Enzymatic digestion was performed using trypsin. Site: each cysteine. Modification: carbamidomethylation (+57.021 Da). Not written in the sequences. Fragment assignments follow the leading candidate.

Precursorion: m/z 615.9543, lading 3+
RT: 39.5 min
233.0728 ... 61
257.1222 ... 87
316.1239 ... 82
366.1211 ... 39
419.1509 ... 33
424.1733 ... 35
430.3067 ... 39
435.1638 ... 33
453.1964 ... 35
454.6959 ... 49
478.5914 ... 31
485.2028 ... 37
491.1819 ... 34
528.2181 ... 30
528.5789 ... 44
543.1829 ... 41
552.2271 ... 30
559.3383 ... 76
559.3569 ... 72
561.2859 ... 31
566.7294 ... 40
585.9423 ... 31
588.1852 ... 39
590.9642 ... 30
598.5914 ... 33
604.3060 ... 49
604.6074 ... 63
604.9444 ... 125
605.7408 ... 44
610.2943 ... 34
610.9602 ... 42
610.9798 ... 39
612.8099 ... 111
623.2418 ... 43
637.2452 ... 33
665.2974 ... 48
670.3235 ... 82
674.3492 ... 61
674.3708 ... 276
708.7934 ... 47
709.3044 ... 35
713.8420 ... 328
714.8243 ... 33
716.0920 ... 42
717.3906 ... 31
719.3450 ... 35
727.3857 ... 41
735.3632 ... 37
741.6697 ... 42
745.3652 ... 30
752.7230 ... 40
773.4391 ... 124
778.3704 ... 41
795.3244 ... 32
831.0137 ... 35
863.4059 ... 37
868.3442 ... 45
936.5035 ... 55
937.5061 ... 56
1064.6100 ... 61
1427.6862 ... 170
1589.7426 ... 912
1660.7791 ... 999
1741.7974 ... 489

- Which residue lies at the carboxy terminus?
  Lysine (K)

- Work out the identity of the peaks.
  430.3067 (y4); 559.3383 (y5 +E); 674.3708 (y6 +D); 773.4391 (y7 +V); 936.5035 (y8 +Y); 1064.6100 (y9 +K); 612.8099 (y10²⁺ +C); 670.3235 (y11²⁺ +D); 713.8420 (y12²⁺ +S); 1589.7426 (y13 +Y); 1660.7791 (y14 +A); 257.1222 (b3 +NAA); 708.7934 (b12²⁺); 604.3060 (y10-NH3²⁺); 528.2181 (b9-H2O²⁺); 610.2943 (precursor-NH3³⁺); 937.5061 (y8 13C)

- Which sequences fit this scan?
  NAAYSDCKYVDELVAK
Chance of being right: 99%

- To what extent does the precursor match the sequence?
  The error is -11.0 ppm, given a calculated m/z of 615.9611.

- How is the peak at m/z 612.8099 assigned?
  m/z 612.8099 is identified as y10²⁺, representing the last 10 residues (CKYVDELVAK), charge 2+.

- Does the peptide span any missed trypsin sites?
  Missed cleavage count: 1; located after K8.

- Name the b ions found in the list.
  b3 and b12.